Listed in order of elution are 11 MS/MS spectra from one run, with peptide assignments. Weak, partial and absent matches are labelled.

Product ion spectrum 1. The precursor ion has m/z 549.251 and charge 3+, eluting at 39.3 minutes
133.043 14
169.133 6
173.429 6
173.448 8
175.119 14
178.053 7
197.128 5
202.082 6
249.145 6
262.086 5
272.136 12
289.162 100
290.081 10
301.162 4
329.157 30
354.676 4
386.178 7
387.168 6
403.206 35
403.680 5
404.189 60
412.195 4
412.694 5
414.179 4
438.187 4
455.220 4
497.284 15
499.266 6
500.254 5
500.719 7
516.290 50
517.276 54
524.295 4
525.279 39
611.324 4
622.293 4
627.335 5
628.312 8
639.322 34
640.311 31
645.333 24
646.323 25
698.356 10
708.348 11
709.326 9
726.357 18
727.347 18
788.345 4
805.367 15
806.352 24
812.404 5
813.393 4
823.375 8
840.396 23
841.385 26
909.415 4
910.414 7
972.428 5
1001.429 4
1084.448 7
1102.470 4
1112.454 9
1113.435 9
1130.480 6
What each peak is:
- 133.043: immonium C(cam)
- 169.133: internal PV-CO
- 175.119: y1
- 197.128: internal PV
- 202.082: internal NS
- 262.086: internal C[Carbamidomethyl]E-CO
- 272.136: y2-NH3
- 289.162: y2
- 290.081: internal C[Carbamidomethyl]E
- 301.162: a3
- 329.157: b3
- 354.676: b7-H2O 2+
- 386.178: y3-H2O
- 387.168: y3-NH3
- 403.680: y6 2+
- 404.189: y3
- 497.284: a5
- 499.266: y4-H2O
- 500.254: y4-NH3
- 500.719: b9 2+
- 517.276: y4
- 525.279: b5
- 611.324: a6
- 622.293: b6-NH3
- 628.312: y5-H2O
- 639.322: b6
- 646.323: y5
- 698.356: a7
- 708.348: b7-H2O
- 709.326: b7-NH3
- 726.357: b7
- 788.345: y6-H2O
- 806.352: y6
- 812.404: a8
- 823.375: b8-NH3
- 840.396: b8
- 1112.454: b10-NH3
Assignment: DGRPVNSNC[Carbamidomethyl]EIN[Deamidated]NR (good) or DGRPVNSN[Deamidated]C[Carbamidomethyl]EINNR (speculative)
Modifications: carbamidomethylation on C9 and deamidation on N12 | Chemical formula: C63H104N24O26S

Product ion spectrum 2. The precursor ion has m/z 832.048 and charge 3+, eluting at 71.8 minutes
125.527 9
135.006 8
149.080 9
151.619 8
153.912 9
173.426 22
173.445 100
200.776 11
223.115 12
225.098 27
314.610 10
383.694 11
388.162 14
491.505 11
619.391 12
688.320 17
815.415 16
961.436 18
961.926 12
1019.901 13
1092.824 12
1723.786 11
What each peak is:
- 225.098: b2
- 388.162: b3
- 688.320: y6
- 961.436: y17 2+
Assignment: SHYLAPEGFQMSEAEKPEGEEK via the M+1 peak (tentative)

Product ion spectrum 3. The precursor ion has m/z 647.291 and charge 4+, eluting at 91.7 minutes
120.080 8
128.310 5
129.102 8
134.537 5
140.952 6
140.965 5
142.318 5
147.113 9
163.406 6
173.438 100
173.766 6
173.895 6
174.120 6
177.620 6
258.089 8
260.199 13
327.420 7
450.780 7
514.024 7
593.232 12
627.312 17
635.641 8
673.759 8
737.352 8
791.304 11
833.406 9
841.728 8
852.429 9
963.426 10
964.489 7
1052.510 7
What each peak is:
- 120.080: immonium F
- 129.102: y1-H2O
- 147.113: y1
- 258.089: b2
- 260.199: y2
- 593.232: internal PQHDD
- 627.312: y5
- 673.759: b11 2+
- 737.352: y6-H2O
- 791.304: b6
- 852.429: y7
Assignment: PC[Carbamidomethyl]QFEEMSAEHFIQPQHDDLK (good)
Modifications: carbamidomethylation on C2 | Chemical formula: C112H164N30O37S2

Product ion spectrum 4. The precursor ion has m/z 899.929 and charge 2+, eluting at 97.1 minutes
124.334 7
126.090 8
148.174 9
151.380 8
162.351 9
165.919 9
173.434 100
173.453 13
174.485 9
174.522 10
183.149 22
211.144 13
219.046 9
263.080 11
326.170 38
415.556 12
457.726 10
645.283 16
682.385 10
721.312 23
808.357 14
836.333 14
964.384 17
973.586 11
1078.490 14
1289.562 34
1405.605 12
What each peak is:
- 326.170: internal PID
- 645.283: y11 2+
- 721.312: y6
- 836.333: y7
- 964.384: y8
- 1289.562: y11
Assignment: ALPIDPDIQN[Deamidated]SSEENR (good)
Modifications: deamidation on N10 | Chemical formula: C74H119N21O31

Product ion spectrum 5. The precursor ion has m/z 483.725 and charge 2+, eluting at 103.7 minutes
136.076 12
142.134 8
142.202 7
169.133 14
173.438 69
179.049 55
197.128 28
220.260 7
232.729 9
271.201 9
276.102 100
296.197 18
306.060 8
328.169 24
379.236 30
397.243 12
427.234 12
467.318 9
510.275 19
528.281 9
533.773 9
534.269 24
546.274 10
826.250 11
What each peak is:
- 136.076: immonium Y
- 169.133: internal PV-CO
- 179.049: y1
- 197.128: internal PV
- 276.102: y2
- 296.197: internal PVV
- 328.169: b3
- 397.243: internal PVVT
- 427.234: b4
- 510.275: b5-H2O
- 528.281: b5
Assignment: MPVVTYPC[Carbamidomethyl] (firm)
Modifications: carbamidomethylation on C8 | Chemical formula: C43H67N9O12S2 | Cleavage: one end was not made by the enzyme

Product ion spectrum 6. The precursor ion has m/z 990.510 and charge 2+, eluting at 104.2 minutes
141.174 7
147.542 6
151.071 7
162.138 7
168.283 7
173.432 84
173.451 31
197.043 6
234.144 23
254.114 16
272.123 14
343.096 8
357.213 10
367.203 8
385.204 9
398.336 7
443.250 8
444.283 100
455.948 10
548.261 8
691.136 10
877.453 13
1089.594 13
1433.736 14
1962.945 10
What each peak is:
- 234.144: y2
- 254.114: b3-H2O
- 272.123: b3
- 357.213: a4
- 367.203: b4-H2O
- 385.204: b4
- 444.283: y4
- 548.261: b5
- 877.453: y8
- 1089.594: y10
Assignment: PSSLYSQQVLC[Carbamidomethyl]SSVPLSK (good)
Modifications: carbamidomethylation on C11 | Chemical formula: C86H142N22O29S | Cleavage: one end was not made by the enzyme

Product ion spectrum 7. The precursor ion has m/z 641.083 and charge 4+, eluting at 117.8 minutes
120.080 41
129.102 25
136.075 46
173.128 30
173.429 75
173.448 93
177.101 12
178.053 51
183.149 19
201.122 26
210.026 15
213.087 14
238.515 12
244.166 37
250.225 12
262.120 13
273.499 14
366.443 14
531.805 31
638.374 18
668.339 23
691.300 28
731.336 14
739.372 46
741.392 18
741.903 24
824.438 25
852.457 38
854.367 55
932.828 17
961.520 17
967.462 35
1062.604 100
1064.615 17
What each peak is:
- 120.080: immonium F
- 129.102: y1-H2O
- 136.075: immonium Y
- 244.166: y2
- 262.120: internal FN
- 531.805: y10 2+
- 668.339: y6
- 691.300: b6
- 739.372: y7
- 741.392: y14 2+
- 852.457: y8
- 854.367: b7
- 967.462: b8
- 1062.604: y10
Assignment: AKFDNN[Deamidated]YLITGFNPILAHASEPK (tentative) or AKFDN[Deamidated]NYLITGFNPILAHASEPK (tentative)

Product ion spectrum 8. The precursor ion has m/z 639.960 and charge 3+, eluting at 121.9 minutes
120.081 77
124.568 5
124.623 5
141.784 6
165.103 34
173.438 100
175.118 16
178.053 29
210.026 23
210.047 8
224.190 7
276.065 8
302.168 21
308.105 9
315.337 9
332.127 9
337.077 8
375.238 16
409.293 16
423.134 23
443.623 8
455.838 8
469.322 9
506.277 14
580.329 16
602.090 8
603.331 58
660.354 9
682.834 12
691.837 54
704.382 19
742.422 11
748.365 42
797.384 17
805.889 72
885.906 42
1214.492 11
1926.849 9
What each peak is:
- 120.081: immonium F
- 175.118: y1
- 276.065: internal C[Carbamidomethyl]D
- 302.168: y5 2+
- 308.105: b2
- 375.238: y3
- 423.134: b3
- 506.277: y4
- 603.331: y5
- 682.834: y12-H2O 2+
- 691.837: y12 2+
- 704.382: y6
- 748.365: y13 2+
- 797.384: y14-NH3 2+
- 805.889: y14 2+
- 885.906: y15 2+
- 1214.492: b10
Assignment: FC[Carbamidomethyl]DLPLSETETPMSLR, carrying a sodium ion in place of a proton (+21.982 Da) at an undetermined site (good)

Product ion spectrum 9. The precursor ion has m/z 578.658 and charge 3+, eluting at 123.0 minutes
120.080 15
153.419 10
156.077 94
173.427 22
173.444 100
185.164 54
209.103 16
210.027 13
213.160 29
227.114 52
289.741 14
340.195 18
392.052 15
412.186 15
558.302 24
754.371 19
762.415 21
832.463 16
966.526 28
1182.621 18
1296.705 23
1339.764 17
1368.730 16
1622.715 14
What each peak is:
- 120.080: immonium F
- 156.077: y1
- 185.164: a2
- 209.103: y2-H2O
- 213.160: b2
- 227.114: y2
- 340.195: y3
- 558.302: y5
- 966.526: b8
Assignment: VLEIRPEEPIAFLAH (good)
Modifications: none | Chemical formula: C81H128N20O22 | Cleavage: one end was not made by the enzyme

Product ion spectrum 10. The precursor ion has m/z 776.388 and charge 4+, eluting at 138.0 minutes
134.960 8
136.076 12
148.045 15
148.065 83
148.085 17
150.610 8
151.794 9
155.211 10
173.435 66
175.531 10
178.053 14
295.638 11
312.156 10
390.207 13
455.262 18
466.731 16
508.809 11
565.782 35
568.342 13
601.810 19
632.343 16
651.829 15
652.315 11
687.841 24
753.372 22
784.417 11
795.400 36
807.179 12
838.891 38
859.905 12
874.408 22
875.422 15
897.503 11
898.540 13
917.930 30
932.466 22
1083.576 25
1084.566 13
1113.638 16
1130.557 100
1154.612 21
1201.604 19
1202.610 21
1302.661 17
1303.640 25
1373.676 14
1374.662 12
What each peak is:
- 136.076: immonium Y
- 390.207: y4
- 455.262: b5
- 466.731: y8 2+
- 565.782: y10 2+
- 568.342: b6
- 632.343: y6
- 651.829: y12 2+
- 784.417: b8
- 795.400: y7
- 838.891: y16 2+
- 874.408: y17 2+
- 897.503: b9
- 917.930: y18 2+
- 932.466: y8
- 1083.576: b11
- 1130.557: y10
- 1154.612: b12
- 1201.604: y11
- 1202.610: y11 13C
- 1302.661: y12
- 1373.676: y13
Assignment: VGQAVLDTLEGALSAGDMATAPTHYLEAGSR via the M+1 peak (firm)
Modifications: none | Chemical formula: C132H213N37O47S

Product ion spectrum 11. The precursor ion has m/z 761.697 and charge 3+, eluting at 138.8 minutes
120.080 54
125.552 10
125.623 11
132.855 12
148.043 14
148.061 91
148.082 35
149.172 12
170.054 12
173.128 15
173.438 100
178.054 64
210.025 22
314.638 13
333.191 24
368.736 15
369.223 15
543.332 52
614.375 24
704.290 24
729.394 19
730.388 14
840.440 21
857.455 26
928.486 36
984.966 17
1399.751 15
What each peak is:
- 120.080: immonium F
- 333.191: y2
- 543.332: y4
- 614.375: y5
- 704.290: b7
- 729.394: y6
- 840.440: y7-NH3
- 857.455: y7
- 928.486: y8
Assignment: STENSNAFQDFLAQDAPLWK via the M+1 peak (good)
Modifications: none | Chemical formula: C102H148N26O34

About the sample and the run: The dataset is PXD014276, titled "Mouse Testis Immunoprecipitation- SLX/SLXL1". The specimen is from Mus musculus. Sample conditions: material: testis lysate; treatment: SLX/SLXL1 antibody immunoprecipitation. The digesting enzyme was trypsin. MS/MS fragmentation: HCD.